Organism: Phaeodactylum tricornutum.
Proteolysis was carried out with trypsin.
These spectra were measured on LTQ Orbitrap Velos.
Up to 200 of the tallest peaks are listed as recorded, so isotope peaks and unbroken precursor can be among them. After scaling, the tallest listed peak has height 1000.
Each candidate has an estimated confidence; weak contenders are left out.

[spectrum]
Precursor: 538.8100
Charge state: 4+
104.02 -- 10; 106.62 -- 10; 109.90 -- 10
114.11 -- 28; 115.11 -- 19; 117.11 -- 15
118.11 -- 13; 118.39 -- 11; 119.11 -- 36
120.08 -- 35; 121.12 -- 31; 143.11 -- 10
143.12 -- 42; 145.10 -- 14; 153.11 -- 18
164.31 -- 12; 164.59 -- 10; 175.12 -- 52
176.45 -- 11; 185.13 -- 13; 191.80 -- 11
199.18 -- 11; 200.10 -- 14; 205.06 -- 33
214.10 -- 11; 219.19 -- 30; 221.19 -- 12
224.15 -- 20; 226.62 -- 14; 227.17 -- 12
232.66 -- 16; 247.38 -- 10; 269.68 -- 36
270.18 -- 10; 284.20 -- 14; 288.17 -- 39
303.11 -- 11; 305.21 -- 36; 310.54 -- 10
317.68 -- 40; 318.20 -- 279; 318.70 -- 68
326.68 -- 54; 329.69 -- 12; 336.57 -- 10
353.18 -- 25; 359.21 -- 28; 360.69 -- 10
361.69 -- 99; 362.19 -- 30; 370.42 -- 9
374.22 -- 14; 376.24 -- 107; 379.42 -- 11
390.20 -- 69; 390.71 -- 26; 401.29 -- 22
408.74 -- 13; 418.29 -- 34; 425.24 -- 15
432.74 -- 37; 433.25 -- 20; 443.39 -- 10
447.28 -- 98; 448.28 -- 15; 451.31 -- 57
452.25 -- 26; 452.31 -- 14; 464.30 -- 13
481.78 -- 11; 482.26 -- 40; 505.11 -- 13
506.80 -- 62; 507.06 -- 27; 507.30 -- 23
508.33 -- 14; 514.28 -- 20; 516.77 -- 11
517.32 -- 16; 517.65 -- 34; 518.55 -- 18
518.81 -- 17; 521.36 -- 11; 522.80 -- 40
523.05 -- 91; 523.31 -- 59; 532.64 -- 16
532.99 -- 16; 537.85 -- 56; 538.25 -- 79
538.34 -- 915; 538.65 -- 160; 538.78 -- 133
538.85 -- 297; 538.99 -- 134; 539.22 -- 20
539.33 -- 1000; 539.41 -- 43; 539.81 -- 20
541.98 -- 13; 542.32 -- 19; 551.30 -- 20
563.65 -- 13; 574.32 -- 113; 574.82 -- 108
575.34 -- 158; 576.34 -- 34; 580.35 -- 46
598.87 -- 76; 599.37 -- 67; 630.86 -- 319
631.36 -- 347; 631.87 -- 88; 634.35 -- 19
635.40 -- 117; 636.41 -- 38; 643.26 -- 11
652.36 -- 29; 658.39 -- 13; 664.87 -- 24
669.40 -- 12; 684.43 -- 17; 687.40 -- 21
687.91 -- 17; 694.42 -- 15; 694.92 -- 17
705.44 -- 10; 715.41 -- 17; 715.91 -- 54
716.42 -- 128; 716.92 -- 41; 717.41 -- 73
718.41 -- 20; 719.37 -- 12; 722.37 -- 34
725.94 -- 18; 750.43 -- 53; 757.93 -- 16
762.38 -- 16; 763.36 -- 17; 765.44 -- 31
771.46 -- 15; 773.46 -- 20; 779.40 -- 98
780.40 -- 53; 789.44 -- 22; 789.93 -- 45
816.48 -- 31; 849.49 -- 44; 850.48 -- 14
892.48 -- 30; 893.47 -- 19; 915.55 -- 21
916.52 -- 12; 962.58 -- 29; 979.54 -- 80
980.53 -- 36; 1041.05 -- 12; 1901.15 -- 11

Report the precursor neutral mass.
2151.211 Da, obtained as 4 × (m/z − 1.00728).

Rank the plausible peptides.
[iTRAQ8plex]-AAQM[Oxidation]GILALM[Oxidation]VHEK[iTRAQ8plex] - near certain, 99%

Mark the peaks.
y(8)^2+i 631.36, y(8)^2 630.86, b(3) 575.34, y(7)^2 574.32, y(7)^2+i 574.82, b(1) 376.24, b(2) 447.28, b(5) 779.40, precursor-CH4SO^4+i 523.05, y(8)^2+2i 631.87, y(8)-CH4SO^2 598.87, y(8)-CH4SO^2+i 599.37, precursor-CH4SO^4+2i 523.31, y(1) 451.31, y(10)^2 715.91, b(5)+i 780.40, y(2) 580.35, precursor-CH4SO^4 522.80, y(5)^2 482.26, reporter 119.11, cleaved tag 305.21, b(3)+i 576.34, b(4) 722.37, reporter 121.12, y(4) 816.48, b(6) 892.48, y(3)^2 359.21, reporter 114.11, y(11)^2 789.44, y(9)^2 687.40, y(7)-CH4SO^2 542.32, reporter 115.11, b(6)+i 893.47, y(9)^2+i 687.91, reporter 117.11, b(2)+i 448.28, y(1)+i 452.31, reporter 118.11, y(4)^2 408.74